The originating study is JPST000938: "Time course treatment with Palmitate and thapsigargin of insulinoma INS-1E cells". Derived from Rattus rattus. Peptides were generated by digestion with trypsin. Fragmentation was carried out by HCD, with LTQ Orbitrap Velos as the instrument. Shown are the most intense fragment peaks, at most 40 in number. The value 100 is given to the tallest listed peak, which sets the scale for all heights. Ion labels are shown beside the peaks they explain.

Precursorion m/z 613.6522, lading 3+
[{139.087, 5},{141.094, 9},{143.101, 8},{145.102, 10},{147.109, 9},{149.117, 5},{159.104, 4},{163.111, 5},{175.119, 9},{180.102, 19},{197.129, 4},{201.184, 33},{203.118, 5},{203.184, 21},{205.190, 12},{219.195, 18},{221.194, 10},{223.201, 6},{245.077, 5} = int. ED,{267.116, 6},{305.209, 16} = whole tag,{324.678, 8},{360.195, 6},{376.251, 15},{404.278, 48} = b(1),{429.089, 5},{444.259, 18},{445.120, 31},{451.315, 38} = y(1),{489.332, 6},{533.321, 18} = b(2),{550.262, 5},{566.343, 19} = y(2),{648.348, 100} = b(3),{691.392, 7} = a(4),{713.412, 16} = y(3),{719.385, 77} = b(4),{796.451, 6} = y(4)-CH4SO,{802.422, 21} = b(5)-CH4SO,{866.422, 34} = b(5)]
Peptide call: (itraq8)-VEDAM(ox)LM(ox)FDK(itraq8)
Assignment confidence: near certain, 99%
PTMs: an iTRAQ 8-plex tag on the N-terminus, oxidation on M5, oxidation on M7 and an iTRAQ 8-plex tag on K10
Chemical formula: C66[13C]14H131N17[15N]2O25S2
Mass error: -3.7 ppm
Explained intensity: 58%